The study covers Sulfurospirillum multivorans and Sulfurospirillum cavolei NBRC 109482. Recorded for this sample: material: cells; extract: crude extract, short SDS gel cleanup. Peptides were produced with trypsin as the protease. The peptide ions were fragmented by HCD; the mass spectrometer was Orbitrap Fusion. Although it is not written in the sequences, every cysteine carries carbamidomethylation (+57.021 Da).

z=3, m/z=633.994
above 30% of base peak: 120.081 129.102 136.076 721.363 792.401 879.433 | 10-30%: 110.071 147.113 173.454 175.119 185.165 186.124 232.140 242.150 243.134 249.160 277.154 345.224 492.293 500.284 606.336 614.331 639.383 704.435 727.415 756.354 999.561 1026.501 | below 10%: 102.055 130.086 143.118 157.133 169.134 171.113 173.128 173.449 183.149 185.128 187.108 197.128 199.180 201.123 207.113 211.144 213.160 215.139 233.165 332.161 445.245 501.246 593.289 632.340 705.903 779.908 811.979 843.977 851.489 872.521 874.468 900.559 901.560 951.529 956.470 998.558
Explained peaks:
- 120.081: immonium F
- 879.433: y(8)
- 721.363: y(6)
- 792.401: y(7)
- 606.336: y(5)
- 1026.501: y(9)
- 614.331: b(5)-H2O
- 175.119: y(1)
- 232.140: y(2)
- 345.224: y(3)
- 727.415: b(6)-H2O
- 492.293: y(4)
- 874.468: b(7)
- 632.340: b(5)
- 102.055: a(1)
- 501.246: b(4)-H2O
What it could be:
1) ENKFLIEFSADNFLGR (99%)
Modifications: none; Elemental formula: C87H130N22O26; Calculated mass: 1898.9527 Da; Bonds covered: 10 of 15; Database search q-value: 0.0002; From protein: DNA-directed RNA polymerase subunit beta (rpoB, A0AA86AJL6); Protein positions: 237-252; Species: Sulfurospirillum multivorans; Neutral mass: 1898.960 Da
Probable second peptide in the scan: VLHRPTFFPVPSFIIK, charge 3, m/z 633.37; its peaks: y(1) 147.113, b(2) 213.160, y(6) 704.435, b(7) 851.489, y(8) 900.559, b(8) 998.558